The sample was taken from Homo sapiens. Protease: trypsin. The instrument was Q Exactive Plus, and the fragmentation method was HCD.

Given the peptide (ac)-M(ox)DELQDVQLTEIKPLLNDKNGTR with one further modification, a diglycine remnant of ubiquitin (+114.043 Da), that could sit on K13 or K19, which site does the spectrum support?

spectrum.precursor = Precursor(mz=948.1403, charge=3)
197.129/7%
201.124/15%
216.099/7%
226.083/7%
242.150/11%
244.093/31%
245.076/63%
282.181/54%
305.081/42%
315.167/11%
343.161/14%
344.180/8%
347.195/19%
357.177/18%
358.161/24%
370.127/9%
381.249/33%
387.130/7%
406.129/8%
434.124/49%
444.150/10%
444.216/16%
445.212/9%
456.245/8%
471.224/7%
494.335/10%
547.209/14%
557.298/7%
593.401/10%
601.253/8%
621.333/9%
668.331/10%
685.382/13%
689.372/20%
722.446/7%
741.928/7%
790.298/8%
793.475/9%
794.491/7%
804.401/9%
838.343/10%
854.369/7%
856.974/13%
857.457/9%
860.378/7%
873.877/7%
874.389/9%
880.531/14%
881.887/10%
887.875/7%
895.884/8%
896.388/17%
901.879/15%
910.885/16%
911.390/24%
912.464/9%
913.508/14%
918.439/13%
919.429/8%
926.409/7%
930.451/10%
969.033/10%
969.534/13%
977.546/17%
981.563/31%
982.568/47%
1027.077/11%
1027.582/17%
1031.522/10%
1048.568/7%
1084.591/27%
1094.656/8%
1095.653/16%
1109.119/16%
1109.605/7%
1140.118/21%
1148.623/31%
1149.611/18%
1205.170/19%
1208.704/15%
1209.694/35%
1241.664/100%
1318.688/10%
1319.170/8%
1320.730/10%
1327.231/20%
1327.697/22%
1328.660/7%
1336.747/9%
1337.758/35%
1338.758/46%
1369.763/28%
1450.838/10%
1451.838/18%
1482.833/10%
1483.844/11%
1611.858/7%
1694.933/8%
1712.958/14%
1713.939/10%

Modification at K19 explains y5 at 689.372, y7 at 918.439 and y10 at 1241.664; modification at K13 does not. The modification sits at K19, so the peptide is (ac)-M(ox)DELQDVQLTEIKPLLNDK(gg)NGTR.

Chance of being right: 90%
Peak labels:
y5 689.372
y6 +D 804.401
y7 +N 918.439
y8 +L 1031.522
y10 +PL 1241.664
y10(2+) 621.333
y11 +K 1369.763
y11(2+) 685.382
y12 +I 1482.833
y12(2+) 741.928
y13 +E 1611.858
y14 +T 1712.958
y14(2+) 856.974
y15(2+) +L 913.508
y16(2+) +Q 977.546
y17(2+) +V 1027.077
y18(2+) +D 1084.591
y19(2+) +Q 1148.623
y20(2+) +L 1205.170
b2 +(ac)-M(ox)D 305.081
b3 +E 434.124
b4 +L 547.209
b6 +QD 790.298
y14-H2O 1694.933
y16-NH3(2+) 969.033
y19-NH3(2+) 1140.118
y22-NH3(2+) 1318.688
b3-CH4SO 370.127
a3 406.129
QDV internal 343.161
LQD internal 357.177
DEL internal 358.161
LQDV internal 456.245
QDVQ internal 471.224
y16-NH3(2+) iso1 969.534
y17(2+) iso1 1027.582
y12 iso1 1483.844